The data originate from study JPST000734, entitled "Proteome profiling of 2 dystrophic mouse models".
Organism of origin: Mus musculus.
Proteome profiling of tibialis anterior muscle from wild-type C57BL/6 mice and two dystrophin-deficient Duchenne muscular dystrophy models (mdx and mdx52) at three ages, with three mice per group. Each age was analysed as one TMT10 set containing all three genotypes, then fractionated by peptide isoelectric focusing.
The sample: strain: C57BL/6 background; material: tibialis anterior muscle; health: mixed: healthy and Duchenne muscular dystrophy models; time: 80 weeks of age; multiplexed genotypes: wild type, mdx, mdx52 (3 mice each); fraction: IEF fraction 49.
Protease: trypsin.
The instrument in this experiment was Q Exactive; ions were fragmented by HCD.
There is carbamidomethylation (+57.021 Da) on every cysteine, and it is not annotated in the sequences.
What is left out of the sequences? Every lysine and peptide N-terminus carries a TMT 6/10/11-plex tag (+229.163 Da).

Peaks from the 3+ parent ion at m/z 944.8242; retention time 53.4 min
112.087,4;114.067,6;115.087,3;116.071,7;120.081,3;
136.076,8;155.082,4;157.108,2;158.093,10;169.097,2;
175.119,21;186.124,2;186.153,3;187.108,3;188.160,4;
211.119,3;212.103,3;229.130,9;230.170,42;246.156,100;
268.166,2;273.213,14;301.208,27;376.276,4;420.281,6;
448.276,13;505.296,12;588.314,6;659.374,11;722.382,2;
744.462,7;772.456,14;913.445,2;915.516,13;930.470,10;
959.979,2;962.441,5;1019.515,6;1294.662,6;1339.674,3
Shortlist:
- AFGPGLE(me)PTGCIVDRPAEFTIDAR (tentative)
Observed mass: 2831.451 Da
Fragment assignments: imm(R-NH3) = 112.087, imm(F) = 120.081, int GP = 155.082, y1-H2O = 157.108, y1-NH3 = 158.093, int PA = 169.097, y1 = 175.119, int GPG = 212.103, y2-NH3 = 229.130, intact tag = 230.170, y2 = 246.156, int PGL = 268.166, a1 = 273.213, b1 = 301.208, a2 = 420.281, b2 = 448.276, b3 = 505.296, y10++ = 588.314, b5 = 659.374, y6 = 722.382, a6 = 744.462, b6 = 772.456, b7 = 915.516, y9 = 1019.515